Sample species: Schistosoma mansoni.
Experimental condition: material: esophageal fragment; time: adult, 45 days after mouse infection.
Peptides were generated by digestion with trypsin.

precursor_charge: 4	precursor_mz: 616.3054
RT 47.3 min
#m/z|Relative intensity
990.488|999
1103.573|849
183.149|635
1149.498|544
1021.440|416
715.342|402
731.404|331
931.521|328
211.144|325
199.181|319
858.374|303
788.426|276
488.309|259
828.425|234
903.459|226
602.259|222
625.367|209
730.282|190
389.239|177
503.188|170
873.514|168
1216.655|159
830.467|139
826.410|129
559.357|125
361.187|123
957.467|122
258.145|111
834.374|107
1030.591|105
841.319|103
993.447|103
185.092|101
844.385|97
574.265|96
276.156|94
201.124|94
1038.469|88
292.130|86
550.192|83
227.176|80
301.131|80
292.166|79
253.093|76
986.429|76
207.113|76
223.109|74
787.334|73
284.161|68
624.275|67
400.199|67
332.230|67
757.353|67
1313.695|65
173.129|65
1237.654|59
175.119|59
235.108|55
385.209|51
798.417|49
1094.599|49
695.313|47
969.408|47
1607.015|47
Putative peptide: YKQDHDAYQPLLSDYHVLEK
Conf.: 0.99
Monoisotopic mass: 2461.1914 Da
Bonds covered: 14 of 19
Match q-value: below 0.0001
Organism: Schistosoma mansoni
Measured neutral mass: 2461.192 Da
Annotated peaks: 173.129 internal LS-CO | 183.149 internal PL-CO | 199.181 internal LL-CO | 201.124 internal LS | 207.113 internal AY-CO | 211.144 internal PL | 227.176 internal LL | 235.108 internal AY | 253.093 internal DH | 258.145 y2-H2O | 276.156 y2 | 292.130 internal YQ | 292.166 b2 | 301.131 internal YH | 389.239 y3 | 400.199 internal YHV | 488.309 y4 | 503.188 internal SDYH | 625.367 y5 | 787.334 b6 | 788.426 y6 | 858.374 b7 | 903.459 y7 | 990.488 y8 | 993.447 a8 | 1021.440 b8 | 1103.573 y9 | 1149.498 b9 | 1216.655 y10